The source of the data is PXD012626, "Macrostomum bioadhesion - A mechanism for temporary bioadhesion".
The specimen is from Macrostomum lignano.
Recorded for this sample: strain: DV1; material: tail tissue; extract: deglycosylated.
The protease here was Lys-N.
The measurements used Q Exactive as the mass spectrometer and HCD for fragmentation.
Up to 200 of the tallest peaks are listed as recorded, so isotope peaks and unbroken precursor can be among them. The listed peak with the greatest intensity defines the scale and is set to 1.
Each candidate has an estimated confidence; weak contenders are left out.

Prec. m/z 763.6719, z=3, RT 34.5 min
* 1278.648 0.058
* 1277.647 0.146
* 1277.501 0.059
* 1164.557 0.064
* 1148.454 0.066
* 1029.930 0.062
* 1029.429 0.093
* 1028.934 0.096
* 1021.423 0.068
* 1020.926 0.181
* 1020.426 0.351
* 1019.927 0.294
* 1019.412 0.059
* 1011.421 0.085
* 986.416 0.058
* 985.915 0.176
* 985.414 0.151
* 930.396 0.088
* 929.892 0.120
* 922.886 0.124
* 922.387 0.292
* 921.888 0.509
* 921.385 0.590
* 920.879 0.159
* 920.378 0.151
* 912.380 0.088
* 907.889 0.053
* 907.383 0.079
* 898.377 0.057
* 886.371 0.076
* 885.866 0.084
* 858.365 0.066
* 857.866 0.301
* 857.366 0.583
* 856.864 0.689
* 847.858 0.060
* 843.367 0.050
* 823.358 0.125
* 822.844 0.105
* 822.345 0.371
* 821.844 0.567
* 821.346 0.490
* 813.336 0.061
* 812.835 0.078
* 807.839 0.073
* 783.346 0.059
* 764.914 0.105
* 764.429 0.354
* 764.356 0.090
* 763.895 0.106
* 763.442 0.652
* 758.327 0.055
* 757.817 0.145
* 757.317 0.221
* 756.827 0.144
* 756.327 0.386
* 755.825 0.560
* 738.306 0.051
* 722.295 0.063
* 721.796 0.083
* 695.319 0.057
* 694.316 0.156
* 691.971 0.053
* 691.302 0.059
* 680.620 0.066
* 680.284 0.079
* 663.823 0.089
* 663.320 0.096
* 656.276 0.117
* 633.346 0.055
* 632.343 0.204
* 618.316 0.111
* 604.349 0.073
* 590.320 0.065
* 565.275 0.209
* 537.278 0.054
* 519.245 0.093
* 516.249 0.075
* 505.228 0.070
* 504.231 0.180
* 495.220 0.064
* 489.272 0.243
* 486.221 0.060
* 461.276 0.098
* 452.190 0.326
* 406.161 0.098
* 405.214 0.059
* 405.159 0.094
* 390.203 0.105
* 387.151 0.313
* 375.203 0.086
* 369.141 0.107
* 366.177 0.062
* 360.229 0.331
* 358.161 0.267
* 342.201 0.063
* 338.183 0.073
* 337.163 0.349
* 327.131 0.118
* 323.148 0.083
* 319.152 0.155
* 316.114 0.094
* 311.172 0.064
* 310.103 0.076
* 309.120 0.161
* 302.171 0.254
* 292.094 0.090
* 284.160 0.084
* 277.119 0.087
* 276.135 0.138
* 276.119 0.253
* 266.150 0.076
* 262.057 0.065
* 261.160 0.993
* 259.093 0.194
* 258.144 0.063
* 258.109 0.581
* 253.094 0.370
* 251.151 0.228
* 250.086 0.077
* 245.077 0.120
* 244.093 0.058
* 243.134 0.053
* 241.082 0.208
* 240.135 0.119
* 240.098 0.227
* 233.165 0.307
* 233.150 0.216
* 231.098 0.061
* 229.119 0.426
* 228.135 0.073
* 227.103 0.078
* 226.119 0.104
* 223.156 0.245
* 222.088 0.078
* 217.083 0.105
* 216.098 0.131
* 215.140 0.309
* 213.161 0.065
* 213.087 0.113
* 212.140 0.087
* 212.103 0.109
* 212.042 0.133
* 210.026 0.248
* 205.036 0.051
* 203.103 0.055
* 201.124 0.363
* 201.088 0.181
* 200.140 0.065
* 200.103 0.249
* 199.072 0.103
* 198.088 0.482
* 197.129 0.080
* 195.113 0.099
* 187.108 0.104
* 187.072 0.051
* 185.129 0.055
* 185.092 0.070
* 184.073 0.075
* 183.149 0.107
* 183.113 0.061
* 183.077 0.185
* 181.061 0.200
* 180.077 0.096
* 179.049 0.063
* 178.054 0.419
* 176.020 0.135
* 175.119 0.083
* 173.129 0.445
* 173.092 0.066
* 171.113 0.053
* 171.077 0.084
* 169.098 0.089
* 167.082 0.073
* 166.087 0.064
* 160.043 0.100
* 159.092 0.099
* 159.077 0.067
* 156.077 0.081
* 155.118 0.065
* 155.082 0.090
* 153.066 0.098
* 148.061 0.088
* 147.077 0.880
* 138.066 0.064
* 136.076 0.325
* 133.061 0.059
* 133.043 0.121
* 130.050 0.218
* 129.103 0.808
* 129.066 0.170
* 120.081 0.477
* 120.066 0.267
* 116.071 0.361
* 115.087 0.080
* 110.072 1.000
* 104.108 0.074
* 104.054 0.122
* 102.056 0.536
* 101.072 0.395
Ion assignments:
120.066: y(1) +T
233.150: y(2) +L
200.103: b(2) +AQ
337.163: b(3) +H
452.190: b(4) +D
565.275: b(5) +L
694.316: b(6) +E
755.825: b(13)^2
821.346: b(14)^2 +M
856.864: b(15)^2 +A
921.385: b(16)^2 +E
985.414: b(17)^2 +Q
1028.934: b(18)^2 +S
102.056: y(1)-H2O
215.140: y(2)-H2O
302.171: y(3)-H2O
183.077: b(2)-NH3
319.152: b(3)-H2O
812.835: b(14)-NH3^2
847.858: b(15)-H2O^2
912.380: b(16)-H2O^2
1019.927: b(18)-H2O^2
537.278: a(5)
358.161: internal DLE
366.177: internal HDL
495.220: internal HDLE
101.072: imm. Q
104.054: imm. M
110.072: imm. H
695.319: b(6) isotope
756.327: b(13)^2 isotope
756.827: b(13)^2 2nd isotope
813.336: b(14)-NH3^2 isotope
821.844: b(14)^2 isotope
822.345: b(14)^2 2nd isotope
822.844: b(14)^2 3rd isotope
857.366: b(15)^2 isotope
857.866: b(15)^2 2nd isotope
858.365: b(15)^2 3rd isotope
921.888: b(16)^2 isotope
922.387: b(16)^2 2nd isotope
922.886: b(16)^2 3rd isotope
985.915: b(17)^2 isotope
986.416: b(17)^2 2nd isotope
1020.426: b(18)-H2O^2 isotope
1020.926: b(18)-H2O^2 2nd isotope
1021.423: b(18)-H2O^2 3rd isotope
1029.429: b(18)^2 isotope
1029.930: b(18)^2 2nd isotope
Match: AQHDLEESEERADMAEQSLT, probability 99%
Modified residues: none; Mass error: +3.3 ppm; Bond coverage: 12 of 19; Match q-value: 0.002; Peptide ends: one end was not made by the enzyme; Stretches of unproven order: A1-Q2, E7-D13